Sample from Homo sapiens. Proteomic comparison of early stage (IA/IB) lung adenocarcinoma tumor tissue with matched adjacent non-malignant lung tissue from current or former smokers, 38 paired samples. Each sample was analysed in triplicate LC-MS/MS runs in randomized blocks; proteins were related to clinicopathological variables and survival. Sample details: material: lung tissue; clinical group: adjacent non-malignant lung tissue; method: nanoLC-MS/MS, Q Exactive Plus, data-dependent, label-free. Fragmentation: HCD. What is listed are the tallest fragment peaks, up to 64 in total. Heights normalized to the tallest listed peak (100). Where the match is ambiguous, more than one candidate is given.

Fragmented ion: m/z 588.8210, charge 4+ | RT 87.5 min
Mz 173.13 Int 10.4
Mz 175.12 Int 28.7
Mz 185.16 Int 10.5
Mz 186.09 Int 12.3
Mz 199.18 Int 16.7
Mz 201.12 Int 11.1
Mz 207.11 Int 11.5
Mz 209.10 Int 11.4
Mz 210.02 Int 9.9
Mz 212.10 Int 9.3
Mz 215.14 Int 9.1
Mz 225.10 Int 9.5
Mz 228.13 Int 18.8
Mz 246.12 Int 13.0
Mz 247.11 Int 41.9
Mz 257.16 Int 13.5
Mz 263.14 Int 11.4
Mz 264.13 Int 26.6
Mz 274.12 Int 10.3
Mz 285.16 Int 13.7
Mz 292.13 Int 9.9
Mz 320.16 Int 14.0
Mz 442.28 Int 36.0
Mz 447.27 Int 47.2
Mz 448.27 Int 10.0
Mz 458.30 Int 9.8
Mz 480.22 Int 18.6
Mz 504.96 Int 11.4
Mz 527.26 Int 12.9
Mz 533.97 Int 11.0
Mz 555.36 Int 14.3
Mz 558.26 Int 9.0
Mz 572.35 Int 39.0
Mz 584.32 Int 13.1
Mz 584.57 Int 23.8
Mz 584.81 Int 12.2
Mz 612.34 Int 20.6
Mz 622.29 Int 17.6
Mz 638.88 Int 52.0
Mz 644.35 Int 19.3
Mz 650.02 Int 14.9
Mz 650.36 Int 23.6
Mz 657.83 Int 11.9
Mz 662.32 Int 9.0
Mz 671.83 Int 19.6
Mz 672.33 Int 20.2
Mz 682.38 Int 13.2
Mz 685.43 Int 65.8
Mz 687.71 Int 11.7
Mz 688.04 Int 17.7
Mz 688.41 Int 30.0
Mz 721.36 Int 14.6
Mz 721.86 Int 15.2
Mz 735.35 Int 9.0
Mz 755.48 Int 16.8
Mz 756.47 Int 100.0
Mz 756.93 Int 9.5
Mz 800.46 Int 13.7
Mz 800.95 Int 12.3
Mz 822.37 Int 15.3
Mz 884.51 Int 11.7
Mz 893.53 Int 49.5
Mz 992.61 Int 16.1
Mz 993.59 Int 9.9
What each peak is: 175.12 (y1 +R) | 458.30 (y4 +AIV) | 572.35 (y5 +N) | 685.43 (y6 +I) | 756.47 (y7 +A) | 893.53 (y8 +H) | 447.27 (y8^2+) | 992.61 (y9 +V) | 638.88 (y13^2+) | 688.41 (y14^2+ +V) | 756.93 (y15^2+ +H) | 504.96 (y15^3+) | 800.46 (y16^2+ +S) | 533.97 (y16^3+) | 650.02 (y19^3+ +NSF) | 687.71 (y20^3+ +L) | 292.13 (b2 +QY) | 257.16 (y2-17) | 274.12 (b2-18) | 735.35 (b6-18) | 822.37 (b7-18) | 480.22 (b8-18^2+) | 558.26 (b10-18^2+) | 622.29 (b12-18^2+) | 671.83 (b13-18^2+) | 672.33 (b13-17^2+) | 721.36 (b14-18^2+) | 721.86 (b14-17^2+) | 264.13 (a2) | 584.32 (parent-18^4+) | 584.57 (parent-17^4+) | 186.09 (int(NA)) | 209.10 (int(HA)) | 225.10 (int(SH)) | 228.13 (int(LN)) | 285.16 (int(VGAG)) | 650.36 (y19^3+ isotope) | 688.04 (y20^3+ isotope)
Call: QYLNSFSHVGAGVVHAINAIVR
Confidence: 0.99
Mods: none | Precursor mass error: +2.1 ppm | Intensity explained: 69% | From protein: Collagen alpha-2(VI) chain (COL6A2, P12110) | Position in protein: 909-930 | Protein's organism: Homo sapiens | Neutral mass: 2351.255 Da